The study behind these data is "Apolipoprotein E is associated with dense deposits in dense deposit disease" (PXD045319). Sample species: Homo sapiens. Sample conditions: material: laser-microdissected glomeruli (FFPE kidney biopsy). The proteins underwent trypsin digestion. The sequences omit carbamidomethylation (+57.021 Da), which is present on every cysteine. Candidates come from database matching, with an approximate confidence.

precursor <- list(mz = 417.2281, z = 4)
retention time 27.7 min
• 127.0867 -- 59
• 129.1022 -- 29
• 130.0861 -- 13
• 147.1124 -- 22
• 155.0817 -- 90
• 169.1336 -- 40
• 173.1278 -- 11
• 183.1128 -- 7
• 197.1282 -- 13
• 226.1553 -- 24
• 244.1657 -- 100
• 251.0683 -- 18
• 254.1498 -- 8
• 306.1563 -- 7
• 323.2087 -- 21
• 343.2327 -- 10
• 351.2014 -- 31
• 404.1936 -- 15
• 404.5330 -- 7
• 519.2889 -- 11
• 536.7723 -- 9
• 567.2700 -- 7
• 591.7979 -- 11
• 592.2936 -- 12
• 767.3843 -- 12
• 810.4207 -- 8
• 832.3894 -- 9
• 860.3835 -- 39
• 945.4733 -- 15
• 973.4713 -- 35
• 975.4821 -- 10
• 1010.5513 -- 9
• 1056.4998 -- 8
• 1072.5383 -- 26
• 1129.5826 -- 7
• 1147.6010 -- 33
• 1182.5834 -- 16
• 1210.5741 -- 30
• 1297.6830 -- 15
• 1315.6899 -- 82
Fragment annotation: a2 = 127.09, y1-18 = 129.10, y1-17 = 130.09, y1 = 147.11, b2 = 155.08, internal PV-28 = 169.13, internal PV = 197.13, y2-18 = 226.16, y2 = 244.17, internal GPV = 254.15, internal PAH = 306.16, a4 = 323.21, y3 = 343.23, b4 = 351.20, b12(3+) = 404.19, b6 = 519.29, y7 = 810.42, y9 = 1010.55, y10-18 = 1129.58, y10 = 1147.60, a12 = 1182.58, b12 = 1210.57, y12-18 = 1297.68, y12 = 1315.69
Peptide: PGPVPAHSLCGHLVPK (very high)
PTMs: only the fixed ones
Formula: C75H120N22O19S
Calculated monoisotopic mass: 1664.8821 Da
Precursor mass error: +0.7 ppm
Intensity explained: 74%
Protein match: Laminin subunit beta-2 (LAMB2, P55268)
Location: 645-660
Residues whose order the peaks leave open: P1-G2, P3-V4, P5-A6, S8-L9, C10-H12